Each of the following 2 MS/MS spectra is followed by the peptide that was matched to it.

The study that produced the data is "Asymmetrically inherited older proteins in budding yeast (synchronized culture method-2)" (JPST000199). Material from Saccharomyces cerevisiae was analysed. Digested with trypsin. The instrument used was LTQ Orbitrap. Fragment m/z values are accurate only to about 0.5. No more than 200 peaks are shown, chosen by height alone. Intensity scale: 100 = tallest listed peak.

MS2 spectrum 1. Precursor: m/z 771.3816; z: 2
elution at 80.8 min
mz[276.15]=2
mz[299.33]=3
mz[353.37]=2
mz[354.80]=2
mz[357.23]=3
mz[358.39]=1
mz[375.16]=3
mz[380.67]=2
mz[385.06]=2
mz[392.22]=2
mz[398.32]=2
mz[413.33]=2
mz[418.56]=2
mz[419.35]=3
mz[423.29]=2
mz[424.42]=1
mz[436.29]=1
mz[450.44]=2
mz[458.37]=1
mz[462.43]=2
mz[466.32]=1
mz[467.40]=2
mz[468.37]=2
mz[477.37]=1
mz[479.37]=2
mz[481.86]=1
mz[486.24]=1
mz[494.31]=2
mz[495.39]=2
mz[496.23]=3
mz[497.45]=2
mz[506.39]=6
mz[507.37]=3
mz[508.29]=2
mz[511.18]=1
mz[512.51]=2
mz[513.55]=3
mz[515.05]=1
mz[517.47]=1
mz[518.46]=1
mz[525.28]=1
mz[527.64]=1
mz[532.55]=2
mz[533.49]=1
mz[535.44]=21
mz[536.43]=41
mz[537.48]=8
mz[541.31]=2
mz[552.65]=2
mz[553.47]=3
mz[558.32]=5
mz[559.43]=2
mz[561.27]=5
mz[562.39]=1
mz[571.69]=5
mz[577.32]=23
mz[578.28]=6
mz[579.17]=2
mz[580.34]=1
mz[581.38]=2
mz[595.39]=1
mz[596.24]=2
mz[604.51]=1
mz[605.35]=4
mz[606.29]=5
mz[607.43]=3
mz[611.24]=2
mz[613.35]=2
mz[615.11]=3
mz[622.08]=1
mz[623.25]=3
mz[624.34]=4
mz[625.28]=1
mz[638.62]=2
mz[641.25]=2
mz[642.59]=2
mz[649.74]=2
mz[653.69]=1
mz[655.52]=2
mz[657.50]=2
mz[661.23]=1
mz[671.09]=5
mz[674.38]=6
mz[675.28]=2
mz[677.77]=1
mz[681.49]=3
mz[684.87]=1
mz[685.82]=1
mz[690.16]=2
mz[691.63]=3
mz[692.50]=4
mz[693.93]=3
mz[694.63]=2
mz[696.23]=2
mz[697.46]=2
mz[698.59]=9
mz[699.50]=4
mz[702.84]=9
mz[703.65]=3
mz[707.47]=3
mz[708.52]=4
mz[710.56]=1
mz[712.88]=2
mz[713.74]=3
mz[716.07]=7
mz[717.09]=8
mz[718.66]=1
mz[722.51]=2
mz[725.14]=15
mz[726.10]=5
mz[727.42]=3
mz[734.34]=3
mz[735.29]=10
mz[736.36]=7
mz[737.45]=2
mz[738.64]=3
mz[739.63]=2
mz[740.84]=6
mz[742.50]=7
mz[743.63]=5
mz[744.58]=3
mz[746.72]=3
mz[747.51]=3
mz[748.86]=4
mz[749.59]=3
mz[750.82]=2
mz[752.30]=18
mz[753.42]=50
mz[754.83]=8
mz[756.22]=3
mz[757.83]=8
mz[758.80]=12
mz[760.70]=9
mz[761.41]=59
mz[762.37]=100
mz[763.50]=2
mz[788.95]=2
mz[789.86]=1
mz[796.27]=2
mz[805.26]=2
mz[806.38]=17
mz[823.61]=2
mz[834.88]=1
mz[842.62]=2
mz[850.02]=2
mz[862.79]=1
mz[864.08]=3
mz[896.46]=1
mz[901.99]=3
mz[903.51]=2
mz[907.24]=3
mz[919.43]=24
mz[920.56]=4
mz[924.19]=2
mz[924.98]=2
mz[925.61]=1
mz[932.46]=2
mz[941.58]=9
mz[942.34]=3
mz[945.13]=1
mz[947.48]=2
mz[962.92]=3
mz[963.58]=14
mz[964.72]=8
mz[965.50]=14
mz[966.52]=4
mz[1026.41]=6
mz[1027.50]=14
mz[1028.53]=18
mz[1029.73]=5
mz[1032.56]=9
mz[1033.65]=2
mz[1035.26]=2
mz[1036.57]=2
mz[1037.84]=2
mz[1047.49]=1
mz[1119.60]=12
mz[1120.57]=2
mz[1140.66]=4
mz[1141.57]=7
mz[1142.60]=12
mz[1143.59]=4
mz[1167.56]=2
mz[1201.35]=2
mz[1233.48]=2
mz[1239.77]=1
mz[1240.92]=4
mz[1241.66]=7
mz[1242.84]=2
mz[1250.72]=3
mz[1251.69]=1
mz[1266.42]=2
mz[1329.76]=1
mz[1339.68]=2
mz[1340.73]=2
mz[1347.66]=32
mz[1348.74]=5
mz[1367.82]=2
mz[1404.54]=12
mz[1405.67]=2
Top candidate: HGPMSLINDAMVTR
Conf.: secure
Competing matches: none found
Taxon: Saccharomyces cerevisiae; Order not shown by the fragments: N8-D9, V12-R14
Peak annotations: 357.23 y3-H2O; 375.16 y3; 506.39 y4; 577.32 y5; 578.28 y5 13C; 605.35 b6-H2O; 623.25 b6; 702.84 y13++; 762.37 p-H2O++; 806.38 y7; 919.43 y8; 920.56 y8 13C; 947.48 b9-H2O; 965.50 b9; 966.52 b9 13C; 1032.56 y9; 1033.65 y9 13C; 1036.57 b10; 1119.60 y10; 1120.57 y10 13C; 1167.56 b11; 1250.72 y11; 1251.69 y11 13C; 1339.68 a13; 1347.66 y12; 1348.74 y12 13C

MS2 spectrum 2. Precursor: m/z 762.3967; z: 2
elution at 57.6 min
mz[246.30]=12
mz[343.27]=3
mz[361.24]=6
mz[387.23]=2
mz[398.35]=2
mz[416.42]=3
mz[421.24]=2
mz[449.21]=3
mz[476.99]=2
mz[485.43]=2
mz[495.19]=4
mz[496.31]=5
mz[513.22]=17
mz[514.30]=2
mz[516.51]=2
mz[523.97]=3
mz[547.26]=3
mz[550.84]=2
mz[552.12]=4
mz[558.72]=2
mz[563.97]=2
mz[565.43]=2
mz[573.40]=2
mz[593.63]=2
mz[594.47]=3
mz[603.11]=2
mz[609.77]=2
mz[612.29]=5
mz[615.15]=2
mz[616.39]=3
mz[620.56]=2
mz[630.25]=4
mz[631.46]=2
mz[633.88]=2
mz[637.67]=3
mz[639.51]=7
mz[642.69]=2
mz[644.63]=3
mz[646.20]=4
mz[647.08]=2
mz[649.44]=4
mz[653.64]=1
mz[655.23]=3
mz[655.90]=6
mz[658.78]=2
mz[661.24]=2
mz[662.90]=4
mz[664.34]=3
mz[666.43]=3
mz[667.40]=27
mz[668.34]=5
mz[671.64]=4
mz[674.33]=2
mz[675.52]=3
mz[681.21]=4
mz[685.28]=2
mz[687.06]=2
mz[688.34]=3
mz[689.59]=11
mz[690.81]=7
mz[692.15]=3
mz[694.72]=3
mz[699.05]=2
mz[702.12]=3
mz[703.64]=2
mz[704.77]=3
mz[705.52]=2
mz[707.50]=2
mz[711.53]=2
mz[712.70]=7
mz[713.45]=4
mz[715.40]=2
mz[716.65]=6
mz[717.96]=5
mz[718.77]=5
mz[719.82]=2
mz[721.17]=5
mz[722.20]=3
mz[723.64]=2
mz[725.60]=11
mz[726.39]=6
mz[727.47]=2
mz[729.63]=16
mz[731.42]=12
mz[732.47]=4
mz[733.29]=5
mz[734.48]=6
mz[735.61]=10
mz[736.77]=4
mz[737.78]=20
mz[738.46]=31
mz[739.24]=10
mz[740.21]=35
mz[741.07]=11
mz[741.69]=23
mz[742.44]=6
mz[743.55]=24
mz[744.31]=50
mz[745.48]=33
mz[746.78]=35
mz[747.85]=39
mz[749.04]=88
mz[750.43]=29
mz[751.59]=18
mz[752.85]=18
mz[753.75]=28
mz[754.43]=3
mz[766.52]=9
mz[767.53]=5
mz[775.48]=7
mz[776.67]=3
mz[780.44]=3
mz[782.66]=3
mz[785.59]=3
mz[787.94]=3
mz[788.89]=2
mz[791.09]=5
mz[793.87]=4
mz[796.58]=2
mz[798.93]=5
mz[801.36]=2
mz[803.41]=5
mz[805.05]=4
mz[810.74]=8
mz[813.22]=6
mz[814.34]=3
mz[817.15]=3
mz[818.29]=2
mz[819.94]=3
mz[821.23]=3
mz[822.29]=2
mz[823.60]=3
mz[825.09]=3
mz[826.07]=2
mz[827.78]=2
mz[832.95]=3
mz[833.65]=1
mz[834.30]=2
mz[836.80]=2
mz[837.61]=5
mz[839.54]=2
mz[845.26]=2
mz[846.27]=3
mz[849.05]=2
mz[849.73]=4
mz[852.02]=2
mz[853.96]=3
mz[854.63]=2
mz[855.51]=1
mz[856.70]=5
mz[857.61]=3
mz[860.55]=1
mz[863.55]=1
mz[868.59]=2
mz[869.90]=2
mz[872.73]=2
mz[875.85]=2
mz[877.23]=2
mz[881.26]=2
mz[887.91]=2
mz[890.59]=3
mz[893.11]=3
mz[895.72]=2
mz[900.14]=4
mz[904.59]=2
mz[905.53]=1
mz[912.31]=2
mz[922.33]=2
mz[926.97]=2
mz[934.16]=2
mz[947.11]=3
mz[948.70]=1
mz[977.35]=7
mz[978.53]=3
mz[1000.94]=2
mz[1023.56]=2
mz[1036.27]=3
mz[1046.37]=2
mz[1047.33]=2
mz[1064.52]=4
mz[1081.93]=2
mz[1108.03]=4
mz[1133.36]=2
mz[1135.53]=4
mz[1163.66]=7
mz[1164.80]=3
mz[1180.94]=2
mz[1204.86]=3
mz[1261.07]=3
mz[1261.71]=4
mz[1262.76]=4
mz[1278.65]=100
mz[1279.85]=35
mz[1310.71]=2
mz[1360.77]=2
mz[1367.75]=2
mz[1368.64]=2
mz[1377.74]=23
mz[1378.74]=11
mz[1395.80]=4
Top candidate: RYPSYVPNSVDVK
Conf.: secure
Competing matches: none found
Taxon: Saccharomyces cerevisiae; Order not shown by the fragments: Y2-Y5, P7-S9
Peak annotations: 246.30 y2; 361.24 y3; 649.44 b5-H2O; 667.40 b5; 668.34 b5 13C; 689.59 b12++; 753.75 p-H2O++; 766.52 b6; 767.53 b6 13C; 1064.52 b9; 1163.66 b10; 1164.80 b10 13C; 1278.65 b11; 1367.75 y12; 1368.64 y12 13C; 1377.74 b12; 1378.74 b12 13C